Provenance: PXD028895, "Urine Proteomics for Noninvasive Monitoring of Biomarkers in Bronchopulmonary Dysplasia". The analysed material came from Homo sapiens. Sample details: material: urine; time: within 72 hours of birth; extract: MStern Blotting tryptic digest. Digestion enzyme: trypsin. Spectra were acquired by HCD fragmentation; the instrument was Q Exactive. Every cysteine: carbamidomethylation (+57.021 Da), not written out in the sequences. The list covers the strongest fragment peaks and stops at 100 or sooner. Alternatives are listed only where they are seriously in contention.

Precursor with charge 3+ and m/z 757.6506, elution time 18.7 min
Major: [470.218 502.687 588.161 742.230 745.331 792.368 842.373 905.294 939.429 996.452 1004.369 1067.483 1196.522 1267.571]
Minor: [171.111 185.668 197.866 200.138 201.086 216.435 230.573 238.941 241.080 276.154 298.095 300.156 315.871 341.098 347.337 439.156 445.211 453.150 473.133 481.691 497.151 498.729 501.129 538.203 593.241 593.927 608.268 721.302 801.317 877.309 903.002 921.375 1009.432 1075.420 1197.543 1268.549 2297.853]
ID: (carb)-CHCSPGYVAEAGPPHCTAKE
Estimated probability: 90%
Precursor error: -0.1 ppm | Intensity explained: 77% | Bond coverage: 14 of 19 | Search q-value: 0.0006 | Protein: Latent-transforming growth factor beta-binding protein 2 (LTBP2, Q14767) | Position in protein: 1802-1821 | Protein's organism: Homo sapiens | Stretches of unproven order: C1-H2, P5-G6, C16-A18, K19-E20
Assignments:
| m/z | ion |
|---|---|
| 171.111 | VA internal |
| 200.138 | AK internal |
| 201.086 | AE internal |
| 276.154 | y2 |
| 298.095 | HC internal |
| 341.098 | b2 |
| 453.150 | b7^2+ |
| 470.218 | y8^2+ |
| 473.133 | a3 |
| 498.729 | y9^2+ |
| 501.129 | b3 |
| 502.687 | b8^2+ |
| 538.203 | b9^2+ |
| 588.161 | b4 |
| 608.268 | y5 |
| 742.230 | b6 |
| 745.331 | y6 |
| 842.373 | y7 |
| 905.294 | b7 |
| 939.429 | y8 |
| 996.452 | y9 |
| 1004.369 | b8 |
| 1067.483 | y10 |
| 1075.420 | b9 |
| 1196.522 | y11 |
| 1267.571 | y12 |